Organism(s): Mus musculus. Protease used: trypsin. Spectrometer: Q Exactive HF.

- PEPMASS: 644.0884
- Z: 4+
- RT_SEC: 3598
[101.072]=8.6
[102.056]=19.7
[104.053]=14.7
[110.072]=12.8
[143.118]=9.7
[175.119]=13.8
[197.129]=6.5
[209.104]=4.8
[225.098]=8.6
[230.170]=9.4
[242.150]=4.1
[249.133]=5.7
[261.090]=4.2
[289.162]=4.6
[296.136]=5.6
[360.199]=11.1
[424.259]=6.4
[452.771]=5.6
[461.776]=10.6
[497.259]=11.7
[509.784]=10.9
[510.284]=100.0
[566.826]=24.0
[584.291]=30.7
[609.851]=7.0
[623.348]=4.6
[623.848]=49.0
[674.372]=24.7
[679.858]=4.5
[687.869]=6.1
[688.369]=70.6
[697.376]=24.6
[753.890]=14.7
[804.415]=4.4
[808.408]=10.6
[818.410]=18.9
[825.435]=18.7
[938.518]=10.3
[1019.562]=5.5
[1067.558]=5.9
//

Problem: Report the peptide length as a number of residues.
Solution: 18 residues.

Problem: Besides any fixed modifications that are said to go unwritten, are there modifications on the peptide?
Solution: Affirmative: a TMT 6/10/11-plex tag on the N-terminus and a TMT 6/10/11-plex tag on K1.

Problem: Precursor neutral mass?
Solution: The expression (m/z − 1.00728) × 4 evaluates to 2572.324 Da.

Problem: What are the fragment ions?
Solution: 175.119 -> y1 +R, 289.162 -> y2 +N, 360.199 -> y3 +A, 497.259 -> y4 +H, 249.133 -> y4 2+, 584.291 -> y5 +S, 697.376 -> y6 +L, 825.435 -> y7 +Q, 938.518 -> y8 +I, 1067.558 -> y9 +E, 424.259 -> b3 2+ +(tmt)-K(tmt)ME, 452.771 -> b4 2+ +G, 1019.562 -> b5 +D, 510.284 -> b5 2+, 566.826 -> b6 2+ +L, 623.848 -> b7 2+ +N, 688.369 -> b8 2+ +E, 753.890 -> b9 2+ +M, 818.410 -> b10 2+ +E, 808.408 -> y7-NH3, 679.858 -> b8-NH3 2+, 209.104 -> int. HA, 225.098 -> int. SH, 242.150 -> int. IQ, 261.090 -> int. ME, 296.136 -> int. SHA, 101.072 -> imm Q, 102.056 -> imm E, 104.053 -> imm M, 110.072 -> imm H, 230.170 -> intact tag

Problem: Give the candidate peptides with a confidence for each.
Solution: (tmt)-K(tmt)MEGDLNEMEIQLSHANR - 99%